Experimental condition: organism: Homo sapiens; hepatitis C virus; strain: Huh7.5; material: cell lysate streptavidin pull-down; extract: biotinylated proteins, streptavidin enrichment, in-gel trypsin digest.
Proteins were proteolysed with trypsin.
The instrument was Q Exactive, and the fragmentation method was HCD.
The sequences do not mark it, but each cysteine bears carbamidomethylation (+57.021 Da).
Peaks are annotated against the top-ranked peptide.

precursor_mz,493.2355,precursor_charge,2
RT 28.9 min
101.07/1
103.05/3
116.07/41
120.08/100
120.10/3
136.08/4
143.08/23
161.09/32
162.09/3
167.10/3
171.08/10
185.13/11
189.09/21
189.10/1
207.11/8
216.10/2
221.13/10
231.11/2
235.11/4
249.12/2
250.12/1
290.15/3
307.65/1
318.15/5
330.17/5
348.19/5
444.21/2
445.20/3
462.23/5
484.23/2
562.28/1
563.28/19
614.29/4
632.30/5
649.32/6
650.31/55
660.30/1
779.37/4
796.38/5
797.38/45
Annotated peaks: 185.13 [y1], 348.19 [y2], 462.23 [y3], 563.28 [y4], 650.31 [y5], 797.38 [y6], 189.09 [b2], 445.20 [y3-NH3], 632.30 [y5-H2O], 779.37 [y6-H2O], 171.08 [b2-H2O], 318.15 [b3-H2O], 161.09 [a2], 484.23 [parent-H2O 2+], 207.11 [int FS-CO], 216.10 [int TN], 221.13 [int TF-CO], 231.11 [int TF-H2O], 235.11 [int FS], 249.12 [int TF], 120.08 [immonium F], 136.08 [immonium Y], 162.09 [a2 isotope]
Peptide call: STFSTNYR(+10.01)
Assignment confidence: 99%
Mods: a heavy SILAC label on R8 | Theoretical neutral mass: 984.4540 Da | Precursor error: +2.5 ppm | Explained intensity: 77% | Backbone bonds with an ion: 6 of 7 | Source protein: Keratin, type I cytoskeletal 18 (KRT18, P05783) | Order not shown by the fragments: S1-T2